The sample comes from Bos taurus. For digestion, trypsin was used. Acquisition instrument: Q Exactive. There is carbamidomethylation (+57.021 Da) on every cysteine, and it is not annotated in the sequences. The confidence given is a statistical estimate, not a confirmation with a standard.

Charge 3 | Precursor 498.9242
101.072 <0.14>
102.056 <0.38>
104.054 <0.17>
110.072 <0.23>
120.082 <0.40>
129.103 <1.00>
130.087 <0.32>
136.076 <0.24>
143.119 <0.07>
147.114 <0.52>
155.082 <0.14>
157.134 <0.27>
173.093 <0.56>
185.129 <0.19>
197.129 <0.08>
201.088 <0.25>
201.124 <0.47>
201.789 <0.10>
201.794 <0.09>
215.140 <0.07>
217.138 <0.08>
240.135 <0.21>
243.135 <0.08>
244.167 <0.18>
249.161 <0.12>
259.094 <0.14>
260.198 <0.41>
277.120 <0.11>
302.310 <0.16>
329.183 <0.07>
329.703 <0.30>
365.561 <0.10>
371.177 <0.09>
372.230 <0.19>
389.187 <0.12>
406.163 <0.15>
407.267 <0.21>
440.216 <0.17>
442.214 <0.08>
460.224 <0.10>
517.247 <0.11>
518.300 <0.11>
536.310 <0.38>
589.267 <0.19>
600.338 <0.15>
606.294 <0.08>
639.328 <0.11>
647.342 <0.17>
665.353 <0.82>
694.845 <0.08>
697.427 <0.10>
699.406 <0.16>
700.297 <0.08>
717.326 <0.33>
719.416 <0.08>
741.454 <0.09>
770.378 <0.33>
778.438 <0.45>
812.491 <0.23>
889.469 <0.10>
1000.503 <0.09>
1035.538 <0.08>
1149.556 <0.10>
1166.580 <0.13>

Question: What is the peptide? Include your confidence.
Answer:
- AEKMEQLEEFLK (99%)

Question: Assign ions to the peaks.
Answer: 147.114 y1, 260.198 y2, 407.267 y3, 536.310 y4, 665.353 y5, 778.438 y6, 1035.538 y8, 1166.580 y9, 201.088 b2, 329.183 b3, 460.224 b4, 589.267 b5, 717.326 b6, 129.103 y1-H2O, 130.087 y1-NH3, 518.300 y4-H2O, 647.342 y5-H2O, 889.469 y7-NH3, 1149.556 y9-NH3, 639.328 y10-NH3++, 442.214 b4-H2O, 700.297 b6-NH3, 173.093 a2, 215.140 int. LE-CO, 243.135 int. LE, 259.094 int. EE, 277.120 int. EF, 371.177 int. EKM-H2O, 389.187 int. EKM, 406.163 int. EEF, 517.247 int. KMEQ, 101.072 imm Q, 102.056 imm E, 104.054 imm M, 120.082 imm F

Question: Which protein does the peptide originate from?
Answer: Oocyte-expressed protein homolog (OOEP, A0JNQ6), residues 115 to 126.

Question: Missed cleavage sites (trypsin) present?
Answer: 1 left uncut: after K3.